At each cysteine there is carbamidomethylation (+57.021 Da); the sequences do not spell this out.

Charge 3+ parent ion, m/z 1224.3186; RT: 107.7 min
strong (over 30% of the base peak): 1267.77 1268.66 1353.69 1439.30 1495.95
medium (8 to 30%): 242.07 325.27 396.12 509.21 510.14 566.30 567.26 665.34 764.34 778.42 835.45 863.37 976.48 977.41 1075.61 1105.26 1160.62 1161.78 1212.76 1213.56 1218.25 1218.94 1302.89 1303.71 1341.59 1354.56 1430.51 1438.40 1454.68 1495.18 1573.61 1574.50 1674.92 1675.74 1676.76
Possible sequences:
- QLGNLGVLGITAPVQ(deam)YGGSGLGYLEHVLVMEEISR 60%
- QLGNLGVLGITAPVQYGGSGLGYLEHVLVMEEISR as its M+1 isotope 20%
Precursor neutral mass: 3669.934 Da
Annotation (best match):
764.34 y6
863.37 y7
976.48 y8
1075.61 y9
1212.76 y10
1341.59 y11
1454.68 y12
1674.92 y14
1105.26 y20^2+
1267.77 y23^2+
1353.69 y25^2+
1495.18 y28^2+
1573.61 y30^2+
242.07 b2
1160.62 y21-18^2+
396.12 b4-17
509.21 b5-17
566.30 b6-17
665.34 b7-17
778.42 b8-17
835.45 b9-17
567.26 b6-17 isotope
977.41 y8 isotope
1213.56 y10 isotope
1675.74 y14 isotope

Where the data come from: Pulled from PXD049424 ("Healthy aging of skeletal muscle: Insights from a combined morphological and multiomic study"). Sample origin: Homo sapiens. The sample: material: skeletal muscle biopsy; clinical group: healthy (no neuromuscular disorder); extract: whole tissue protein lysate, tryptic digest. The proteins were cleaved with trypsin. Instrument and fragmentation method: Orbitrap Fusion Lumos, HCD. Fragments were measured at unit resolution, so match them within 0.5 m/z.